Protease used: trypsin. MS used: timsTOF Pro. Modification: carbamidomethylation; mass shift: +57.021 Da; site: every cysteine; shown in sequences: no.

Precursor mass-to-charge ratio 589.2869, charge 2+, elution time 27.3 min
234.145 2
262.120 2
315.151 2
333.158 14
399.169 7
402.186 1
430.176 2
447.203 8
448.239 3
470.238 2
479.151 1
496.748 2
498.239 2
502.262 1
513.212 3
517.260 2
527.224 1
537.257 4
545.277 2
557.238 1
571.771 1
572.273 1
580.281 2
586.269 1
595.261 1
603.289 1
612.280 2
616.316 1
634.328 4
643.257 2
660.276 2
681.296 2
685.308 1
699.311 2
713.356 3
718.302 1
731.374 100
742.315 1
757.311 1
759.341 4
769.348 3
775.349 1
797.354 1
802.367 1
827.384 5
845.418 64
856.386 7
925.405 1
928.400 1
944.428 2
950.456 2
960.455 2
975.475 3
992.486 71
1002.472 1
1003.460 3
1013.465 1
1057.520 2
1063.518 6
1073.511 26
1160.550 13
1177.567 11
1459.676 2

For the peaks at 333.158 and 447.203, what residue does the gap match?
Between the peaks lies a gap of 114.045, matching asparagine (N), for which the residue mass is 114.043.

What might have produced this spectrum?
NAFNPWDVSK (prob. 99%)

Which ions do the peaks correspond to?
234.15 (y2) | 262.12 (int(FN)) | 315.15 (b3-H2O) | 333.16 (b3) | 399.17 (int(PWD)) | 430.18 (b4-NH3) | 447.20 (b4) | 448.24 (y4) | 496.75 (y8²⁺) | 498.24 (int(PWDV)) | 513.21 (int(NPWD)) | 527.22 (b5-NH3) | 580.28 (precursor-H2O²⁺) | 616.32 (y5-H2O) | 634.33 (y5) | 713.36 (y6-H2O) | 731.37 (y6) | 845.42 (y7) | 944.43 (b8) | 975.48 (y8-NH3) | 992.49 (y8) | 1013.47 (b9-H2O) | 1063.52 (y9) | 1177.57 (precursor)

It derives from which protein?
Prenyltransferase alpha subunit repeat-containing protein 1 protein (AM587_10015342, A0A0W8CA22), residues 461 to 470 (not unique: other genes encoding it, 1).